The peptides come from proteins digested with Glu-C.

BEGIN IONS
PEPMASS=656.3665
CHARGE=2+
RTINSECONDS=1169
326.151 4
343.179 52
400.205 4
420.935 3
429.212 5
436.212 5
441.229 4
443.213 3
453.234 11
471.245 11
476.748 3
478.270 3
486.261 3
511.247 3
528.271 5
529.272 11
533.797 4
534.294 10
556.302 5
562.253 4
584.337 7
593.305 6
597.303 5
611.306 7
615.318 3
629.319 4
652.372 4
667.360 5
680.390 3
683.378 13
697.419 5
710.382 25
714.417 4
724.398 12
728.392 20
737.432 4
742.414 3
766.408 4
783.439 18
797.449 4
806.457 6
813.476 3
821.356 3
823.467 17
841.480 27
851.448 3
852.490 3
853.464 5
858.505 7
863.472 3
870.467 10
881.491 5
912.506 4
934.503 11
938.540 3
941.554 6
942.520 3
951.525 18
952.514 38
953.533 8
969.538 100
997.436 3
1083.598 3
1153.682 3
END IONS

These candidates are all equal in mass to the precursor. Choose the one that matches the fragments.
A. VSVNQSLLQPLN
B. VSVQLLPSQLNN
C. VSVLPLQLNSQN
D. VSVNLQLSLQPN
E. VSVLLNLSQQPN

Answer: A (VSVNQSLLQPLN). Matches (b and y ions) = 8 for A, 0 for B, 0 for C, 2 for D and 0 for E.

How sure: 0.99
What each peak is: b5-17 = 511.247, b5 = 528.271, y5 = 584.337, b6-18 = 597.303, b6 = 615.318, y6-17 = 680.390, y6 = 697.419, b7-18 = 710.382, b7 = 728.392, a8 = 813.476, b8-18 = 823.467, b8 = 841.480, y8 = 912.506, b9-18 = 951.525, b9-17 = 952.514, b9 = 969.538